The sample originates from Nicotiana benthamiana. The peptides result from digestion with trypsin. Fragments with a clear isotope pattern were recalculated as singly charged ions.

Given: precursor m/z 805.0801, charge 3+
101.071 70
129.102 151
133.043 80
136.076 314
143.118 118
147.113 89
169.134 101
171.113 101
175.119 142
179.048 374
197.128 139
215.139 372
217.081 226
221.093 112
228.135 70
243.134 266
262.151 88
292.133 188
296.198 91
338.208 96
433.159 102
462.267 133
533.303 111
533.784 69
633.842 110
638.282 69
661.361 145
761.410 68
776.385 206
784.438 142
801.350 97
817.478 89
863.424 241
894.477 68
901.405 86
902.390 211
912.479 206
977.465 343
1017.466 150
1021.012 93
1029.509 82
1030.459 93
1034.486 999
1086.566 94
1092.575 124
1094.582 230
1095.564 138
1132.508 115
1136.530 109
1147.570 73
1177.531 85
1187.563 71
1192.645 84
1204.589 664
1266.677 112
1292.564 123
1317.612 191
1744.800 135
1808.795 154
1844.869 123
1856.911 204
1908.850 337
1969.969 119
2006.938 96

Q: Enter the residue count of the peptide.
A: Length: 23 residues.

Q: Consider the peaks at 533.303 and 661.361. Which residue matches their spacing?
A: With a residue mass of 128.059, glutamine (Q) matches the gap of 128.058.

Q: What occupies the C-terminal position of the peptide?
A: R (arginine).

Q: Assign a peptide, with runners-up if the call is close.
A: {"EILAQNKDPTVGIGNSDQASLSR": "very high, 99%"}

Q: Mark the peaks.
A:
175.119: y1 +R
262.151: y2 +S
462.267: y4 +SL
533.303: y5 +A
661.361: y6 +Q
776.385: y7 +D
863.424: y8 +S
977.465: y9 +N
1034.486: y10 +G
1147.570: y11 +I
1204.589: y12 +G
1029.509: y20^2
243.134: b2 +EI
912.479: b8
1266.677: b12
633.842: b12^2
1017.466: y10-17
1187.563: y12-17
1969.969: y19-17
1021.012: y20-17^2
338.208: b3-18
894.477: b8-18
1092.575: b10-18
215.139: a2
143.118: internal-GI-28
171.113: internal-GI
228.135: internal-GIG
101.071: immonium Q

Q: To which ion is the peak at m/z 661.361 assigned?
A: The annotation at m/z 661.361 is y6, which stands for the last 6 residues (QASLSR), charge 1+.